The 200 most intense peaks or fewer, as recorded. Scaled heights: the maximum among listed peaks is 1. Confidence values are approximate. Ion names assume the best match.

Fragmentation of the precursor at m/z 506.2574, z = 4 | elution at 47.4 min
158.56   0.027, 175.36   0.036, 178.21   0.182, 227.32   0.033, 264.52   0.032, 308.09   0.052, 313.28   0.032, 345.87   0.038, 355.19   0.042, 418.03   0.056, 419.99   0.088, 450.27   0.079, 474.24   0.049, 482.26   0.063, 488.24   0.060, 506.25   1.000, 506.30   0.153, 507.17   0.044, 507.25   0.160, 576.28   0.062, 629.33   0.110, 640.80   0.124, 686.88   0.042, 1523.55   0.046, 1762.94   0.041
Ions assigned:
- 482.26: y4
- 629.33: y5 +F
- 474.24: b8++
- 576.28: b10++ +FG
- 640.80: b11++ +E
Best candidate: RKGQESFNFGELFAYTK
Assignment confidence: probable, 90%
Other contenders: n/a
Elemental formula: C93H136N24O27
Mass error: -0.1 ppm
Intensity explained: 15%
Measured neutral mass: 2021.000 Da

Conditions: Origin (species): Mycolicibacterium smegmatis. Sample conditions: material: cells; genotype: CarD-FLAG; treatment: anhydrotetracycline induction; dose: 1 ng/mL anhydrotetracycline; time: stationary phase (24 h); medium: Middlebrook 7H9 with 0.2% glycerol and 0.05% Tween 80; extract: anti-FLAG immunoprecipitation eluate. Digestion was done with trypsin. These are HCD spectra acquired on Orbitrap Fusion Lumos.